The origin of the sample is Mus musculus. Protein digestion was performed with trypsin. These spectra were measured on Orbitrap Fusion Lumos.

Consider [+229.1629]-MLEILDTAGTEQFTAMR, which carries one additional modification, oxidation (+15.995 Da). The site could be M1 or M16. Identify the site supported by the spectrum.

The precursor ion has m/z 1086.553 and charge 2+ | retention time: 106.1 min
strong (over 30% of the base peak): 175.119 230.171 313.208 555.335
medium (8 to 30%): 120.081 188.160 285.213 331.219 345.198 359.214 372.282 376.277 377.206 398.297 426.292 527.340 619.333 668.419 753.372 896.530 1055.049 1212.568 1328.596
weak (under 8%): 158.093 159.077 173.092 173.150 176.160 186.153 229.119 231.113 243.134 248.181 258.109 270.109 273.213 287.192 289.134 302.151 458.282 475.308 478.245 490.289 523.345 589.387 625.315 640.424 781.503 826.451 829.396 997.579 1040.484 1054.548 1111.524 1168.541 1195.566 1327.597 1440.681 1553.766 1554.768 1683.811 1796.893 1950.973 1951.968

The position is M1, as in [+229.1629]-M[+15.9949]LEILDTAGTEQFTAMR. Ion(s) b3 at 619.333, y6 at 753.372 and y11 at 1212.568: match for M1, no match for M16.

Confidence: firm
Annotated peaks:
mz,ion
175.12,y1 +R
478.25,y4 +TAM
625.32,y5 +F
753.37,y6 +Q
1040.48,y9 +GTE
1111.52,y10 +A
1212.57,y11 +T
1327.60,y12 +D
1440.68,y13 +L
1553.77,y14 +I
377.21,b1 +[+229.1629]-M[+15.9949]
490.29,b2 +L
619.33,b3 +E
158.09,y1-NH3
289.13,y2-NH3
426.29,b2-CH4SO
555.34,b3-CH4SO
668.42,b4-CH4SO
781.50,b5-CH4SO
896.53,b6-CH4SO
997.58,b7-CH4SO
1054.55,parent-CH4SO++
120.08,Imm-F
230.17,whole tag
1328.60,y12 isotope
1554.77,y14 isotope